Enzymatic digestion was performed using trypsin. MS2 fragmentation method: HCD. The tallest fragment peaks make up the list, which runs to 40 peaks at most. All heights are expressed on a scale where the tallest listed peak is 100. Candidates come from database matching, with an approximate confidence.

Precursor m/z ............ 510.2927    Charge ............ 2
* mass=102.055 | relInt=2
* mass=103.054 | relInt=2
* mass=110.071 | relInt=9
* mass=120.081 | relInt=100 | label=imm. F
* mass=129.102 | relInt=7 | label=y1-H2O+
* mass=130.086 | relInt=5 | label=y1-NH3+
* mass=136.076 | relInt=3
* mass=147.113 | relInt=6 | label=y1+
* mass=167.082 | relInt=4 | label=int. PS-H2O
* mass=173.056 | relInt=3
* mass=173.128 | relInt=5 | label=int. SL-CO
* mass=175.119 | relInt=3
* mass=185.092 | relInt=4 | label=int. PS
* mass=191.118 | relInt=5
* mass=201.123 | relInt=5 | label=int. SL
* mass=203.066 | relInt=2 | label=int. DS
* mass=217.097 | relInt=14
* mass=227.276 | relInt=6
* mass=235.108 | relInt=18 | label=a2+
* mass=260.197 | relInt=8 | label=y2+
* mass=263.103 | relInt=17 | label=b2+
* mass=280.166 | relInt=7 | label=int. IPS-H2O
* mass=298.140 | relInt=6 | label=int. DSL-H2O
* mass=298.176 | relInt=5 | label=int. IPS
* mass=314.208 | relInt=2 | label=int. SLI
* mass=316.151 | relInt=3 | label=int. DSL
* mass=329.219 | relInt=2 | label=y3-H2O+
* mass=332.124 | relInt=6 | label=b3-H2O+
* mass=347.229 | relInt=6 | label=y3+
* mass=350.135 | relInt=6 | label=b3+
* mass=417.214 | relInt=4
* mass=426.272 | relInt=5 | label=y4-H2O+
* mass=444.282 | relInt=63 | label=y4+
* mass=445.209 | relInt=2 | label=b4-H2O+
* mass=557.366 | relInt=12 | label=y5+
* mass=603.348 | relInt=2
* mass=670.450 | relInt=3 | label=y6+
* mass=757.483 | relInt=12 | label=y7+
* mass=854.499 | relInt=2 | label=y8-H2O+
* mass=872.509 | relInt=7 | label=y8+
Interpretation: FDSLIPSLK - 99%
Molecular formula: C48H78N10O14; Calculated monoisotopic mass: 1018.5699 Da; Mass error: +0.9 ppm; Cleavages seen: 8 of 8; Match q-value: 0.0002; Termini: one end was not made by the enzyme